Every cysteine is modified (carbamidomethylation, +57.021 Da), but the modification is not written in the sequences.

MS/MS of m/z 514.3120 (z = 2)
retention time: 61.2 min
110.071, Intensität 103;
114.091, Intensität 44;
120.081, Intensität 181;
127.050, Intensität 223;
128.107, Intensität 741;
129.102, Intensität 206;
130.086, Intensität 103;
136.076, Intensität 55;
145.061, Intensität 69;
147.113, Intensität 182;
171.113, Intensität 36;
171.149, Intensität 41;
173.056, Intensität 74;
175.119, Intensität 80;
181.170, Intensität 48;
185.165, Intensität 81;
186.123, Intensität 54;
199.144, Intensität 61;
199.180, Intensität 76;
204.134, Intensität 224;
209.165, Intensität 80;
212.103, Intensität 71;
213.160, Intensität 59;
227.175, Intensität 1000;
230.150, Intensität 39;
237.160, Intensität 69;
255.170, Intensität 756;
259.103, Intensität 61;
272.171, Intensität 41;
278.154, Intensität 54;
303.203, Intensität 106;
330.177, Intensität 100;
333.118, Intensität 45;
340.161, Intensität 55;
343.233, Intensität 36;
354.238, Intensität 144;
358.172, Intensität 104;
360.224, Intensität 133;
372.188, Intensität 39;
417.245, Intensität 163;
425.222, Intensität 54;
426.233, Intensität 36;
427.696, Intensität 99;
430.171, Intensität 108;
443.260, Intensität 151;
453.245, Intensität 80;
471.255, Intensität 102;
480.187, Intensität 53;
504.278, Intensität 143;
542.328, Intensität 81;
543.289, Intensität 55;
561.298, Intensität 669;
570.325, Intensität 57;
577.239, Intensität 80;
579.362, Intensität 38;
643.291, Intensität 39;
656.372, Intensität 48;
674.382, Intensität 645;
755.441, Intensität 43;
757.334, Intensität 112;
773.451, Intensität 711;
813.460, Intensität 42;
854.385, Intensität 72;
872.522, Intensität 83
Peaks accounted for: y1 +K 147.113 | y2 +G 204.134 | y3 +V 303.203 | y4 +G 360.224 | y5 +G 417.245 | y6 +S 504.278 | y7 +G 561.298 | y8 +L 674.382 | y9 +V 773.451 | y10 +V 872.522 | b2 +(ac)-LV 255.170 | b3 +V 354.238 | y1-H2O 129.102 | y1-NH3 130.086 | y2-H2O 186.123 | y7-H2O 543.289 | y8-H2O 656.372 | y9-H2O 755.441 | b2-H2O 237.160 | a1 128.107 | a2 227.175 | int GS-H2O 127.050 | int GS 145.061 | int LG 171.113 | int VV-CO 171.149 | int VL-CO 185.165 | int VV 199.144 | int VL 213.160 | int GSGG 259.103
Peptide: (ac)-LVVLGSGGVGK, 0.99
Modified residues: acetylation on the N-terminus
Monoisotopic mass: 1026.6073 Da
Mass error: +2.0 ppm
Share of listed intensity explained: 73%
Backbone bonds with an ion: 10 of 10
Measured neutral mass: 1026.609 Da
Order not shown by the fragments: none

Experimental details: Sample from Homo sapiens. Recorded for this sample: clinical group: histologically normal; time: adult; material: rectum; extract: SDS-PAGE gel protein fractionation; method: gel fractionation, LTQ Orbitrap Elite; fraction: 21. The digesting enzyme was trypsin. MS2 fragmentation method: HCD.